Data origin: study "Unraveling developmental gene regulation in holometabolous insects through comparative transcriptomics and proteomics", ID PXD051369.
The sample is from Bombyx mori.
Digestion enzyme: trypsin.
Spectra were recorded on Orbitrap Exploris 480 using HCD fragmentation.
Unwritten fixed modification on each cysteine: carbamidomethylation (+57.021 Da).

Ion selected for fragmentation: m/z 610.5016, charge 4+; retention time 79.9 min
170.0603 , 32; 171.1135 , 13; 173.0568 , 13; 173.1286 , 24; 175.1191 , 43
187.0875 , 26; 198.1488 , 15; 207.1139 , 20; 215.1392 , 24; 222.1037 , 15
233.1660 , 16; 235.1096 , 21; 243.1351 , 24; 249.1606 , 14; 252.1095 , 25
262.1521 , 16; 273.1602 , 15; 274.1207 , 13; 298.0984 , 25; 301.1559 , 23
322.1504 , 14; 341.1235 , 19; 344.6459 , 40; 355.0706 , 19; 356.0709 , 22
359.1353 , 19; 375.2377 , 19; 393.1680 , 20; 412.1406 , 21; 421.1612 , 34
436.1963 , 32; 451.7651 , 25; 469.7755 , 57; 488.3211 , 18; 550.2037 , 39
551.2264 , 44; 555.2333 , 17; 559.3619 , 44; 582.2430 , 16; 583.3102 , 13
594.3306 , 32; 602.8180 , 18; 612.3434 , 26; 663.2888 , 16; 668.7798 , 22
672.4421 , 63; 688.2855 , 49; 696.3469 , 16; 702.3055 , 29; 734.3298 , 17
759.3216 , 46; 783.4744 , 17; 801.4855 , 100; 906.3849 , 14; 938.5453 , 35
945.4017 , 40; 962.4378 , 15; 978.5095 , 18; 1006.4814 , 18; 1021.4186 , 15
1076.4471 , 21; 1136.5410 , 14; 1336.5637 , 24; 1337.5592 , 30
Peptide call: GDWYAVCHNPYMWAHDTCR
Confidence: 0.99
Lower-ranked matches: none
Modified residues: only the fixed ones
Chemical formula: C107H143N31O30S3
Precursor error: -0.3 ppm
Share of listed intensity explained: 28%
Cleavages seen: 10 of 18
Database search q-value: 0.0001
Precursor neutral mass: 2437.977 Da
Order not shown by the fragments: G1-D2, Y4-N9, P10-Y11, T17-C18
Fragment assignments:
  175.1191 y1+
  436.1963 y3+
  551.2264 y4+
  688.2855 y5+
  344.6459 y5++
  759.3216 y6+
  945.4017 y7+
  1076.4471 y8+
  1336.5637 y10+
  668.7798 y10++
  173.0568 b2+
  359.1353 b3+
  341.1235 b3-H2O+
  412.1406 internal-CHN
  1337.5592 y10+ isotope